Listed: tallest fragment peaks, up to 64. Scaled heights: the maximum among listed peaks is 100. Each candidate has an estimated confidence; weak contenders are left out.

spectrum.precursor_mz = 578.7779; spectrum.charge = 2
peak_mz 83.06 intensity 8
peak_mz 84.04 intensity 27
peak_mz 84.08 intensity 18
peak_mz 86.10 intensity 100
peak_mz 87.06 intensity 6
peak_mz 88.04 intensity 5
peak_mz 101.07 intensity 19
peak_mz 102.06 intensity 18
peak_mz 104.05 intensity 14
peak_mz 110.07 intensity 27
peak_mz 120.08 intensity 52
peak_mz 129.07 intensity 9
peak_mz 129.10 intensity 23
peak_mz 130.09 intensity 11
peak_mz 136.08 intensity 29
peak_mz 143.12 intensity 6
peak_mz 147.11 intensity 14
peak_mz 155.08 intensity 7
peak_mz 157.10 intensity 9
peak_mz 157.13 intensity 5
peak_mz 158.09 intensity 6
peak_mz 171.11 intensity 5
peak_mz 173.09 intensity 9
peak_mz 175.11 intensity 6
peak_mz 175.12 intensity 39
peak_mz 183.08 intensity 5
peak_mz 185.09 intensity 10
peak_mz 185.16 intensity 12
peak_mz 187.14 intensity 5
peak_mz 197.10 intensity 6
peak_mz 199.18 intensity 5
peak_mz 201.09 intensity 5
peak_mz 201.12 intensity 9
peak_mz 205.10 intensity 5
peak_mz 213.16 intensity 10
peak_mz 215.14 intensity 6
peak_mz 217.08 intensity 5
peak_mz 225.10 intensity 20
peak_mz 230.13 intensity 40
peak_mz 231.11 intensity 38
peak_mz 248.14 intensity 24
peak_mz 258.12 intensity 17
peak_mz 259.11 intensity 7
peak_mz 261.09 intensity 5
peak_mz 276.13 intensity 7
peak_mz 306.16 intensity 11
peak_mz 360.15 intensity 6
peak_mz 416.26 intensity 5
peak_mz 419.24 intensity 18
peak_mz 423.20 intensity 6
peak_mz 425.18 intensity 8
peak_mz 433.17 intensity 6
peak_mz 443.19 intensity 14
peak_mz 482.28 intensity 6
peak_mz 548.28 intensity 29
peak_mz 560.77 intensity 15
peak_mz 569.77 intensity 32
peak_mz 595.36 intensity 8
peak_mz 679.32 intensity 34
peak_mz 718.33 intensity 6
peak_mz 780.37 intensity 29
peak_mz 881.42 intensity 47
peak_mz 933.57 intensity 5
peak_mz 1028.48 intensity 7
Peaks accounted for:
- 84.04: imm. E-H2O
- 86.10: imm. L/I
- 101.07: a1
- 102.06: imm. E
- 104.05: imm. M
- 120.08: imm. F
- 158.09: y1-NH3
- 175.12: y1
- 248.14: a2
- 258.12: b2-H2O
- 259.11: b2-NH3
- 261.09: internal-ME
- 276.13: b2
- 306.16: y2
- 360.15: b3-NH3
- 419.24: y3
- 548.28: y4
- 569.77: p-H2O²⁺
- 679.32: y5
- 780.37: y6
- 881.42: y7
- 1028.48: y8
Peptide: QFTTMELMR
Probability correct: 99%
Not ruled out: none close
PTMs: none
Elemental formula: C49H81N13O15S2
Intensity explained: 55%
Bonds covered: 8 of 8
From protein: Proteasome 26S subunit, non-ATPase 12 (PSMD12, A0A671ULZ7)
Order taken from the database: none

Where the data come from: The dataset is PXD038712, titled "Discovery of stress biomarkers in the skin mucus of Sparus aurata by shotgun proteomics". organism=Sparus aurata. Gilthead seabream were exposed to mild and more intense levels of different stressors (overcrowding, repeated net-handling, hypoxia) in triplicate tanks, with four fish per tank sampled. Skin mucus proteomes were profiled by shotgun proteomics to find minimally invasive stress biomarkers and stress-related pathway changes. Experimental condition: material: skin mucus; treatment: hypoxia. Proteolysis was carried out with trypsin. Instrument of acquisition: Q Exactive.